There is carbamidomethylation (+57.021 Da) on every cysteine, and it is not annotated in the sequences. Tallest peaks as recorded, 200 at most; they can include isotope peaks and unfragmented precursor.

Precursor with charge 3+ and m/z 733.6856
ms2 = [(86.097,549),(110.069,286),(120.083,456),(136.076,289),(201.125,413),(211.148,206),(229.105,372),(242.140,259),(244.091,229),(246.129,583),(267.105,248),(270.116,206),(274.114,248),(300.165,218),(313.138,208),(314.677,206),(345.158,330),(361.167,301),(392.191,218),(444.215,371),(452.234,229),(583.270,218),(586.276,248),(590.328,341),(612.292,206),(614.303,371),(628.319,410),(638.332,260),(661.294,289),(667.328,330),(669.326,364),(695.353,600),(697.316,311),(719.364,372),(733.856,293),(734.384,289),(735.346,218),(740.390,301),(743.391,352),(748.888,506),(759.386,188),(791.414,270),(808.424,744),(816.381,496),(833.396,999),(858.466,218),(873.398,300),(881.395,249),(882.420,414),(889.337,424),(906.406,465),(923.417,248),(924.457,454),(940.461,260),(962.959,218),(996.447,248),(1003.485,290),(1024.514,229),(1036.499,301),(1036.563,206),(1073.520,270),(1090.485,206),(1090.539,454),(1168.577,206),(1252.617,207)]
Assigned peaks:
| m/z | ion |
|---|---|
| 833.396 | y7 |
| 808.424 | y15^2+ |
| 86.097 | imm. L/I |
| 816.381 | y7-17 |
| 1090.539 | y10 |
| 719.364 | y6 |
| 697.316 | b8 |
| 1003.485 | y9 |
| 1073.520 | y10-17 |
| 996.447 | b11 |
| 244.091 | b3 |
Sequence: GGEDGPAIAIDLSGINETNDLK - 0.90
Mods: none
Formula: C92H151N25O37
Mass error: -16.0 ppm
Matched intensity: 23%
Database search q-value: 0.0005
Measured neutral mass: 2198.035 Da

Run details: The sample was obtained from Homo sapiens. Sample details: strain: 201B7 induced pluripotent stem cell line (passage 32); material: cell lysate tryptic digest. The proteins were cleaved with trypsin. Data were collected on TripleTOF 5600.